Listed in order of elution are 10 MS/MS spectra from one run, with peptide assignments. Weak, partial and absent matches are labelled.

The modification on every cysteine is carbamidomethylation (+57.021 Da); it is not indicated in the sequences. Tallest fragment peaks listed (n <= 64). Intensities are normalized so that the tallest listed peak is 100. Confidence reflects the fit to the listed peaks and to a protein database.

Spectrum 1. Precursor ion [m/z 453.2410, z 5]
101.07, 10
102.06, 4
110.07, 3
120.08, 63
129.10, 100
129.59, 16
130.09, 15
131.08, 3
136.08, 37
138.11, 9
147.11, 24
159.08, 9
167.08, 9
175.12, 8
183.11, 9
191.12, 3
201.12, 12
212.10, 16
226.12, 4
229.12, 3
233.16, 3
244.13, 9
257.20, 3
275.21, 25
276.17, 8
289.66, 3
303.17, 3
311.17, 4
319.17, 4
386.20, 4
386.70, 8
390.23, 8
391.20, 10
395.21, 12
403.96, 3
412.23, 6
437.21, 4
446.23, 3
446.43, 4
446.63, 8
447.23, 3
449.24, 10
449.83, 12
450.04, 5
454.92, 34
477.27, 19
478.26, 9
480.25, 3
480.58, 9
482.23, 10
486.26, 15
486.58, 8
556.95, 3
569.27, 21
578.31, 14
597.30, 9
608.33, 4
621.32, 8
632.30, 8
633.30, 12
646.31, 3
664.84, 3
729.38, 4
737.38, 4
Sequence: FKDLEDKKVNQQPNTSDKK (99%)
Modified residues: none
Monoisotopic mass: 2261.1652 Da
Precursor mass error: +1.5 ppm
Source protein: Ubiquitin carboxyl-terminal hydrolase 14 (USP14, P54578)
Protein positions: 374-392
Protein's organism: Homo sapiens
Interpreted peaks: 101.07 imm. Q, 102.06 imm. E, 120.08 imm. F, 129.10 y1-H2O, 129.59 y2-NH3++, 130.09 y1-NH3, 138.11 y2++, 147.11 y1, 244.13 b4-NH3++, 257.20 y2-H2O, 275.21 y2, 276.17 b2, 289.66 y5++, 386.20 y7-H2O++, 386.70 y7-NH3++, 390.23 y3, 391.20 b3, 395.21 y7++, 449.24 b11+++, 449.83 parent-NH3^5, 450.04 parent-NH3^5 iso1, 477.27 y4, 486.26 int KDLE, 578.31 y5, 664.84 b11-NH3++, 737.38 b12++

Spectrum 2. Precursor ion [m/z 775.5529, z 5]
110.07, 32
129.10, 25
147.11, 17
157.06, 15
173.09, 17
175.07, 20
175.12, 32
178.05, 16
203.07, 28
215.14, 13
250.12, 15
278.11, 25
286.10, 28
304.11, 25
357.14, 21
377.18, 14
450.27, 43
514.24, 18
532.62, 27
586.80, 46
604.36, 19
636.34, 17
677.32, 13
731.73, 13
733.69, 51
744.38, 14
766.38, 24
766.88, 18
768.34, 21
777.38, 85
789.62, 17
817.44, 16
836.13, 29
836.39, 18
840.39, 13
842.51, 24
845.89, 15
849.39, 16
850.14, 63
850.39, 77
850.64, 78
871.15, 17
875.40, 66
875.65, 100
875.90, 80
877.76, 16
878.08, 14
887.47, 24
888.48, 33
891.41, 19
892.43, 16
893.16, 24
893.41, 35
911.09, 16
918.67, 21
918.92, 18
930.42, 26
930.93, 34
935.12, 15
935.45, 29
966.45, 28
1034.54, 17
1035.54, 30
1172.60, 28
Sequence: SDTATGGESAGHATSSQEPSGCSDQRPAEDLNIRVER at M+1 (50%)
Interpreted peaks: 110.07 imm. H, 175.07 a2, 175.12 y1, 203.07 b2, 286.10 b3-H2O, 304.11 b3, 357.14 b4-H2O, 450.27 y7++, 532.62 y13+++, 733.69 y19+++, 911.09 y24+++

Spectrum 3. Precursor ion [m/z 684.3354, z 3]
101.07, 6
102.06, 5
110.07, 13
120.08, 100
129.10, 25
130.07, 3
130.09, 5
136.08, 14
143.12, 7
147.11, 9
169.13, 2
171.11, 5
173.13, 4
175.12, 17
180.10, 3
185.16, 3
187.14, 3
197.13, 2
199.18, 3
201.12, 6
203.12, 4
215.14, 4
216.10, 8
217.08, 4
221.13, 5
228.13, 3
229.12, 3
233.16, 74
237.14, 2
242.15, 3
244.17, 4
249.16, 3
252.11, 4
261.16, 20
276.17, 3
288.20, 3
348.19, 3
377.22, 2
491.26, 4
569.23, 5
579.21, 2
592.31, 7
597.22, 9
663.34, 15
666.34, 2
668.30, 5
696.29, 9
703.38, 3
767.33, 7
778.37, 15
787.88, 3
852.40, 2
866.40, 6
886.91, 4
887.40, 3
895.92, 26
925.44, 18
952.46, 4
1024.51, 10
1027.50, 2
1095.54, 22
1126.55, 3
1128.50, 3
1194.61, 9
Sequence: FLSEEGGHVAVFDATNTTR (99%)
Modified residues: none
Monoisotopic mass: 2049.9756 Da
Precursor mass error: +4.3 ppm
Source protein: 6-phosphofructo-2-kinase/fructose-2,6-bisphosphatase 4 (PFKFB4, Q16877)
Protein positions: 117-135
Protein's organism: Homo sapiens
Interpreted peaks: 102.06 imm. E, 110.07 imm. H, 120.08 imm. F, 143.12 int VA-CO, 171.11 int VA, 173.13 int LS-CO, 175.12 y1, 201.12 int LS, 216.10 int TN, 217.08 int SE, 233.16 a2, 237.14 int HV, 252.11 int GGH, 261.16 b2, 276.17 y2, 348.19 b3, 377.22 y3, 491.26 y4, 592.31 y5, 663.34 y6, 666.34 y12++, 778.37 y7, 787.88 y15++, 852.40 y16++, 886.91 y17-H2O++, 887.40 y17-NH3++, 895.92 y17++, 925.44 y8, 952.46 y18++, 1024.51 y9, 1027.50 b10, 1095.54 y10, 1126.55 b11, 1194.61 y11

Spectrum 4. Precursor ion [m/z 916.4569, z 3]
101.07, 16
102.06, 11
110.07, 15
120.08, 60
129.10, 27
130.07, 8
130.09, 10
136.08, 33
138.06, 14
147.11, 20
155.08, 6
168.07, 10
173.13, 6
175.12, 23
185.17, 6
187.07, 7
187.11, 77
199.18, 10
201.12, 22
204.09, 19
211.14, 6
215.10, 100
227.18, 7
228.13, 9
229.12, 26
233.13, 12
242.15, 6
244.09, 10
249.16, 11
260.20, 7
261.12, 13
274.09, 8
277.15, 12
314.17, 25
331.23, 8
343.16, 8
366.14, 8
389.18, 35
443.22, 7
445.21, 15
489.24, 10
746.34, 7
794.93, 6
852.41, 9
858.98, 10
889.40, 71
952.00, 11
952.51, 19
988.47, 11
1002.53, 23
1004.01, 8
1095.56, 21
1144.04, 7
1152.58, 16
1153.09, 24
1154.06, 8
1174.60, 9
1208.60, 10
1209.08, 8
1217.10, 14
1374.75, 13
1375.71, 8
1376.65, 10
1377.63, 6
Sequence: DVVENGETADQTLSLMEQLRGEALK at M+1 (85%)
Modified residues: none
Monoisotopic mass: 2745.3491 Da
Source protein: Glutamine--tRNA ligase (QARS1, P47897)
Protein positions: 206-230
Protein's organism: Homo sapiens
Interpreted peaks: 101.07 imm. Q, 102.06 imm. E, 129.10 y1-H2O, 130.09 y1-NH3, 147.11 y1, 187.11 a2, 215.10 b2, 260.20 y2, 314.17 b3, 331.23 y3, 343.16 int VEN, 443.22 b4, 794.93 y14++, 858.98 y15++, 952.00 y17++, 952.51 y17++ iso1, 1002.53 y18++, 1095.56 y20++, 1144.04 b21++, 1152.58 y21++, 1153.09 y21++ iso1, 1208.60 y22-NH3++, 1217.10 y22++, 1374.75 y12

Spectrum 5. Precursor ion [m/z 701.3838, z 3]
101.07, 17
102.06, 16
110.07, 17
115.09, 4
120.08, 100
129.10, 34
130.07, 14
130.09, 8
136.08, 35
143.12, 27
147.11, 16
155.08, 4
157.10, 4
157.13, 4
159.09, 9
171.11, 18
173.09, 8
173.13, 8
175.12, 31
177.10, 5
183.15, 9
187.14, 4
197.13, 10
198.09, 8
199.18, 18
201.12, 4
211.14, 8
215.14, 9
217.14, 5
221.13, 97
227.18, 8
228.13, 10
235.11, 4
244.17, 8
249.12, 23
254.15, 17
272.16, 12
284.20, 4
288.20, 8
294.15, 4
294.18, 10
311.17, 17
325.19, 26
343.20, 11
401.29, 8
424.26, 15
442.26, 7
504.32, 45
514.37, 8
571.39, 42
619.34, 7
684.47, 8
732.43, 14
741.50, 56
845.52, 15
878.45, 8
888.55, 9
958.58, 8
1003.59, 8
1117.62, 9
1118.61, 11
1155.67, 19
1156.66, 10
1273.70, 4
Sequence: GLTAVSNNAGVDN[Deamidated]FGLGLLLR (65%); GLTAVSNNAGVDNFGLGLLLR at M+1 (10%); GLTAVSN[Deamidated]NAGVDNFGLGLLLR (10%); GLTAVSNN[Deamidated]AGVDNFGLGLLLR (10%)
Source protein: Succinyl-CoA:3-ketoacid coenzyme A transferase 1, mitochondrial (OXCT1, P55809)
Protein positions: 84-104
Protein's organism: Homo sapiens
Interpreted peaks under the best match: 120.08 imm. F, 129.10 int GV-CO, 143.12 a2, 155.08 int TA-H2O, 157.10 int GV, 171.11 b2, 173.09 int TA, 175.12 y1, 187.14 int LT-CO, 197.13 int LT-H2O, 199.18 int LL-CO, 215.14 int LT, 227.18 int LL, 228.13 int AGV, 244.17 a3, 254.15 b3-H2O, 272.16 b3, 284.20 int LGL, 288.20 y2, 325.19 b4-H2O, 343.20 b4, 401.29 y3, 424.26 b5-H2O, 442.26 b5, 514.37 y4, 571.39 y5, 684.47 y6, 741.50 y7, 888.55 y8, 1003.59 y9, 1118.61 y10

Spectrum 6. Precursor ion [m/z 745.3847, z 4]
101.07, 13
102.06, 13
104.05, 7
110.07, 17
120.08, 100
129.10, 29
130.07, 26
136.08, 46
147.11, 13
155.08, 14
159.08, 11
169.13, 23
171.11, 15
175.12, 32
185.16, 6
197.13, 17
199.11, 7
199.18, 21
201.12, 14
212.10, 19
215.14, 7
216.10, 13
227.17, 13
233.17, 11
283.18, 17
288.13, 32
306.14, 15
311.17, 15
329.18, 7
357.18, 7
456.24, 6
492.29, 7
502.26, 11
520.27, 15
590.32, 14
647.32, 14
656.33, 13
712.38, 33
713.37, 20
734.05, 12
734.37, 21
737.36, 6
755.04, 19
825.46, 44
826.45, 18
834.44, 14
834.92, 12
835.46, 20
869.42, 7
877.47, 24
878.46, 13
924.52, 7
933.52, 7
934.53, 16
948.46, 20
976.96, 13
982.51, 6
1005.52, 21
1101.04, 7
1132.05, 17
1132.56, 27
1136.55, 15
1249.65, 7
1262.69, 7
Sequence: ASFITPVPGGVGPMTVAM[Oxidation]LMQSTVESAKR (85%)
Modified residues: oxidation on M18
Monoisotopic mass: 2977.5075 Da
Precursor mass error: +0.7 ppm
Source protein: C-1-tetrahydrofolate synthase, cytoplasmic (MTHFD1, P11586)
Protein positions: 265-293
Protein's organism: Homo sapiens
Interpreted peaks: 101.07 imm. Q, 102.06 imm. E, 104.05 imm. M, 120.08 imm. F, 159.08 b2, 175.12 y1, 212.10 int PGG, 288.13 b3-H2O, 306.14 b3, 311.17 int VPGG, 502.26 b5-H2O, 520.27 b5, 590.32 y5, 734.37 y13++, 755.04 y22+++, 834.44 y15++, 877.47 y8, 948.46 y17++, 1005.52 y9, 1132.05 y22++, 1132.56 y22++ iso1, 1136.55 y10, 1249.65 y11

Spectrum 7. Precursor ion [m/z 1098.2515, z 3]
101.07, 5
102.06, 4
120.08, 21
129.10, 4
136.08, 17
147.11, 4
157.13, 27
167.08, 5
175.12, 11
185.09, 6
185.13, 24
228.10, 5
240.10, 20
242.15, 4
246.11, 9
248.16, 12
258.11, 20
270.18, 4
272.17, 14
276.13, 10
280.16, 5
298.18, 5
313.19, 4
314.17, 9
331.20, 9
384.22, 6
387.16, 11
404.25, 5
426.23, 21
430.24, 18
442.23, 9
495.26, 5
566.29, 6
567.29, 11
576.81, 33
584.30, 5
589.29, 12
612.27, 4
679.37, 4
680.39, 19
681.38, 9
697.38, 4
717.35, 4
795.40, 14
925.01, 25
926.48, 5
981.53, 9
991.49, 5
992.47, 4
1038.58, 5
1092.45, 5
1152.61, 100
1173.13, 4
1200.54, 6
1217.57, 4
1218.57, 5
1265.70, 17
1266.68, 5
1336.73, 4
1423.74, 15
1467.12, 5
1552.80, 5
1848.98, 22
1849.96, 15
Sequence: AIEQFQTENGVLLPSLQSALPFLDLHGTPR at M+1 (85%)
Modified residues: none
Monoisotopic mass: 3290.7299 Da
Source protein: Negative elongation factor B (NELFB, Q8WX92)
Protein positions: 29-58
Protein's organism: Homo sapiens
Interpreted peaks: 101.07 imm. Q, 102.06 imm. E, 120.08 imm. F, 157.13 a2, 167.08 int PS-H2O, 175.12 y1, 185.09 int PS, 185.13 b2, 240.10 int EQ-H2O, 242.15 int LQ, 258.11 int EQ, 270.18 int GVL, 272.17 y2, 276.13 int QF, 280.16 int LPS-H2O, 298.18 int LPS, 314.17 b3, 384.22 int NGVL, 426.23 int PSLQ, 430.24 y4, 442.23 b4, 567.29 y5, 576.81 y10++, 584.30 int PSLQSA, 589.29 b5, 680.39 y6, 717.35 b6, 795.40 y7, 925.01 y17++, 981.53 y18++, 1152.61 y10, 1173.13 y22++, 1200.54 b11-NH3, 1217.57 b11, 1218.57 b11 iso1, 1265.70 y11, 1336.73 y12, 1848.98 y17

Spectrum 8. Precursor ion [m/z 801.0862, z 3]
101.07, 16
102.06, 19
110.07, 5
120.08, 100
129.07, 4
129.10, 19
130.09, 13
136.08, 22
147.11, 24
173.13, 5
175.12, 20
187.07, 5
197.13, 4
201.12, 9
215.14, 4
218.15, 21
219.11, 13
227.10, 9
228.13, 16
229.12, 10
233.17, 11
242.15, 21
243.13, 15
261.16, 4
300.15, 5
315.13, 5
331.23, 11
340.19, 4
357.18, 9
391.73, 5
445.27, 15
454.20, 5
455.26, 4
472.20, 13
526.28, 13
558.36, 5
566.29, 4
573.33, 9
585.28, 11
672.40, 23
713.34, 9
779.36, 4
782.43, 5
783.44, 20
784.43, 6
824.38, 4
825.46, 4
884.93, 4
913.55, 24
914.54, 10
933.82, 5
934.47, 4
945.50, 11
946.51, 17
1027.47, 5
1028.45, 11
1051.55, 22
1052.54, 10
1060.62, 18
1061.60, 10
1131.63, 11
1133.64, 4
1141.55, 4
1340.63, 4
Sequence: GAIDDLQQGELEAFIQNLNLAK at M+1 (90%)
Modified residues: none
Monoisotopic mass: 2399.2333 Da
Source protein: CCAAT/enhancer-binding protein zeta (CEBPZ, Q03701)
Protein positions: 74-95
Protein's organism: Homo sapiens
Interpreted peaks: 101.07 a2, 102.06 imm. E, 120.08 imm. F, 129.07 b2, 129.10 y1-H2O, 130.09 y1-NH3, 147.11 y1, 187.07 int GE, 201.12 y2-NH3, 215.14 int EL-CO, 218.15 y2, 219.11 int AF, 228.13 int NL, 229.12 int ID, 233.17 int FI-CO, 242.15 b3, 243.13 int EL, 261.16 int FI, 300.15 int AID, 315.13 int QGE, 331.23 y3, 357.18 b4, 445.27 y4, 454.20 b5-H2O, 455.26 int NLNL, 472.20 b5, 558.36 y5, 585.28 b6, 672.40 y6, 713.34 b7, 783.44 y7-NH3, 824.38 b8-NH3, 913.55 y8, 1027.47 b10, 1060.62 y9, 1340.63 b13

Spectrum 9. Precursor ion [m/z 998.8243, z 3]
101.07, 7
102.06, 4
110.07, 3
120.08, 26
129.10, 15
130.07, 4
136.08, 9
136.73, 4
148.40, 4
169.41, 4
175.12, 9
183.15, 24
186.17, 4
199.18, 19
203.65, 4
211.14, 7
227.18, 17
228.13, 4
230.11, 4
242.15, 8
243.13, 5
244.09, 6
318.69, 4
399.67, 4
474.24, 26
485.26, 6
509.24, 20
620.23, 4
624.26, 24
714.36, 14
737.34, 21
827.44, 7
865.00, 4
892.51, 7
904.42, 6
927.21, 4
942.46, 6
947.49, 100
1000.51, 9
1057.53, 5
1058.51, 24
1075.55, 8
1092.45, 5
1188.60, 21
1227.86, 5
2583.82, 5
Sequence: LLEETQLDMNEFDNLLQPIIDTCTK at M+1 (90%)
Modified residues: only the fixed ones
Monoisotopic mass: 2992.4409 Da
Source protein: Calcium homeostasis endoplasmic reticulum protein (CHERP, Q8IWX8)
Protein positions: 146-170
Protein's organism: Homo sapiens
Interpreted peaks: 101.07 imm. Q, 102.06 imm. E, 120.08 imm. F, 129.10 y1-H2O, 183.15 int PI-CO, 199.18 a2, 211.14 int PI, 227.18 b2, 230.11 int TQ, 242.15 int QL, 243.13 int LE, 244.09 int NE, 474.24 y8++, 485.26 b4, 509.24 y4, 624.26 y5, 714.36 b6, 737.34 y6, 827.44 b7, 942.46 b8, 947.49 y8, 1057.53 y9-H2O, 1058.51 y9-NH3, 1075.55 y9

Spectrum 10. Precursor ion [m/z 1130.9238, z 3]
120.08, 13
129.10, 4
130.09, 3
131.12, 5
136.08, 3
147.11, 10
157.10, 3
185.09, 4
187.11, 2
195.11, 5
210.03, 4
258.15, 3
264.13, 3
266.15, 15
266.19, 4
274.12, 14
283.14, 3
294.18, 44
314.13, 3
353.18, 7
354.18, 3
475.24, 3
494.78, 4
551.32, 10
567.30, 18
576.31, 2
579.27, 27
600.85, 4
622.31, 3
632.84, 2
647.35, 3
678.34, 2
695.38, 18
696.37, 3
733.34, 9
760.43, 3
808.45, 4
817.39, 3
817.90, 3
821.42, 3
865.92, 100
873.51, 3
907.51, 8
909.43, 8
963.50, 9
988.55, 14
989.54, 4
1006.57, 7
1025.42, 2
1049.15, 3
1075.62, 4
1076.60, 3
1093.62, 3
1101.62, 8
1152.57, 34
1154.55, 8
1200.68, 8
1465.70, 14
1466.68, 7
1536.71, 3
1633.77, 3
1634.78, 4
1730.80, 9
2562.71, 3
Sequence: LCPPVPGQALLDLVVSPPAPTDPSFAQFQAEK at M+1 (90%)
Modified residues: only the fixed ones
Monoisotopic mass: 3388.7377 Da
Source protein: Alanine aminotransferase 1 (GPT, P24298)
Protein positions: 348-379
Protein's organism: Homo sapiens
Interpreted peaks: 120.08 imm. F, 129.10 y1-H2O, 130.09 y1-NH3, 147.11 y1, 157.10 int SP-CO, 185.09 int SP, 187.11 int VS, 195.11 int PP, 258.15 y2-H2O, 266.15 int PPA, 274.12 b2, 283.14 int PGQ, 294.18 int PPV, 314.13 int PTD, 353.18 int SPPA, 567.30 b5, 576.31 int PPVPGQ, 579.27 int PPAPTD, 622.31 y5, 733.34 y13++, 817.39 y15++, 817.90 y15++ iso1, 821.42 y7, 865.92 y16++, 909.43 y17++, 1152.57 y10, 1465.70 y13, 1536.71 y14, 1633.77 y15, 1634.78 y15 iso1

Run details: The sample was prepared from Homo sapiens. Experimental condition: strain: primary erythroid progenitor (CFU-E) cells; material: whole cell lysate; clinical group: healthy donor; treatment: unstimulated, growth factor deprived; method: label-free LC-MS/MS, Q Exactive. Enzyme used for proteolysis: trypsin. Fragmentation used: HCD.